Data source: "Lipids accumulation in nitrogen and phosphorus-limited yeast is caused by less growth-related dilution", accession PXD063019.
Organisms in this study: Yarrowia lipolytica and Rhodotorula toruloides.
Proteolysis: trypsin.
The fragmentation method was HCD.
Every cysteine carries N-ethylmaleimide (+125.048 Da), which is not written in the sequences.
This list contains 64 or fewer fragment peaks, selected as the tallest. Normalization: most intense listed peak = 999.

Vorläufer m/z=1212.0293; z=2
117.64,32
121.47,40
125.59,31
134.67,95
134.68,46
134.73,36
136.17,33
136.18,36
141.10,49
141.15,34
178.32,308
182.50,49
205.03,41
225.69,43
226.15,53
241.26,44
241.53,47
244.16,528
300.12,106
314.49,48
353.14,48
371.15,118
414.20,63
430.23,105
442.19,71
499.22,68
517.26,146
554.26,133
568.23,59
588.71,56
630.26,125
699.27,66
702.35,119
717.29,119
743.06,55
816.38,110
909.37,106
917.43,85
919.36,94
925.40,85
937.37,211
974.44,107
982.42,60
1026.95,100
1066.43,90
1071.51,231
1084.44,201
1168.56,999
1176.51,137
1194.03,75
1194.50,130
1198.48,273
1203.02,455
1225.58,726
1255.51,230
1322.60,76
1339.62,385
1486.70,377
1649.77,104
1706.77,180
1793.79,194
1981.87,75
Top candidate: APSDAGMSGYFNGPPGTNNASGEPK - 0.99
Mods: none; Chemical formula: C102H151N29O38S; Mass error: -2.3 ppm; Bonds covered: 19 of 24; Observed mass: 2422.044 Da
Peak identities: 141.10 [a2] | 226.15 [y2-H2O] | 244.16 [y2] | 300.12 [internal PSD] | 353.14 [b4-H2O] | 371.15 [b4] | 414.20 [a5] | 430.23 [y4] | 442.19 [b5] | 499.22 [b6] | 517.26 [y5] | 630.26 [b7] | 699.27 [b8-H2O] | 702.35 [y7] | 717.29 [b8] | 816.38 [y8] | 909.37 [a10] | 917.43 [y9] | 919.36 [b10-H2O] | 937.37 [b10] | 974.44 [y10] | 982.42 [y20-H2O²⁺] | 1026.95 [y21²⁺] | 1066.43 [b11-H2O] | 1071.51 [y11] | 1084.44 [b11] | 1168.56 [y12] | 1176.51 [y24²⁺] | 1198.48 [b12] | 1203.02 [prec-H2O²⁺] | 1225.58 [y13] | 1255.51 [b13] | 1322.60 [y14-NH3] | 1339.62 [y14] | 1486.70 [y15] | 1649.77 [y16] | 1706.77 [y17] | 1793.79 [y18] | 1981.87 [y20]